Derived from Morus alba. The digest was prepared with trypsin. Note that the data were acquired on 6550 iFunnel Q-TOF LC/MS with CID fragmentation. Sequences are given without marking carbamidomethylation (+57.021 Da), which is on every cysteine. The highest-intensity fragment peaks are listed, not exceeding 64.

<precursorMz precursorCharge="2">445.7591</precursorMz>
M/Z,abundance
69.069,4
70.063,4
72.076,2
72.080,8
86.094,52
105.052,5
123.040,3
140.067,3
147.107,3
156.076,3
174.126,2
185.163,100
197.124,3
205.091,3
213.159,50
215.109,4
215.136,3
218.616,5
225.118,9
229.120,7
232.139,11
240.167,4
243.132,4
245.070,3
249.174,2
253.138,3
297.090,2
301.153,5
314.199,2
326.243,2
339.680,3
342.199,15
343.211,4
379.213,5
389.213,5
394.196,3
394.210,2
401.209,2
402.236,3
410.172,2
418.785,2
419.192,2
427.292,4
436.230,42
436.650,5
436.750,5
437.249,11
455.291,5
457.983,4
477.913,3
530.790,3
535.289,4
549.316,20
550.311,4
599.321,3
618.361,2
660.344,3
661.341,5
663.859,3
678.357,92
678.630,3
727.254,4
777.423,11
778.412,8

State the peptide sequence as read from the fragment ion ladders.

The neutral mass calculated from the precursor m/z 445.7591 and charge 2+ is 889.504 Da.

For the y series, read from the C-terminus and start from water plus a proton (19.018):
y2 232.139: +213.121 = possibly G + R, or N + V
y3 379.213: +147.074 = F
y4 436.230: +57.017 = G
y5 549.316: +113.086 = L/I
y6 678.357: +129.041 = E
y7 777.423: +99.066 = V
Whole peptide (MH+) minus the last y ion: 113.09 = L/I

From the N-terminus, the b series, with one proton (1.007) as its origin:
b2 213.159: +212.152 = possibly L/I + V
b3 342.199: +129.040 = E
b4 455.291: +113.092 = L/I

What the steps support is LVELGF{213.121}; they leave the rest open. L = Leu or Ile.

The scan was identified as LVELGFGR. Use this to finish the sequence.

GR accounts for the 213.121 gap (calc. 213.123).
Peptide mass: 889.502 Da (calculated).

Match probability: 0.99
Annotation:
72.080 V immonium
86.094 L/I immonium
185.163 a2
213.159 b2
218.616 y4(2+)
229.120 internal-VE
232.139 y2
243.132 internal-EL
339.680 y6(2+)
342.199 b3
379.213 y3
389.213 y7(2+)
427.292 a4
436.230 y4
436.750 precursor-18(2+)
437.249 precursor-17(2+)
455.291 b4
549.316 y5
660.344 y6-18
661.341 y6-17
678.357 y6
777.423 y7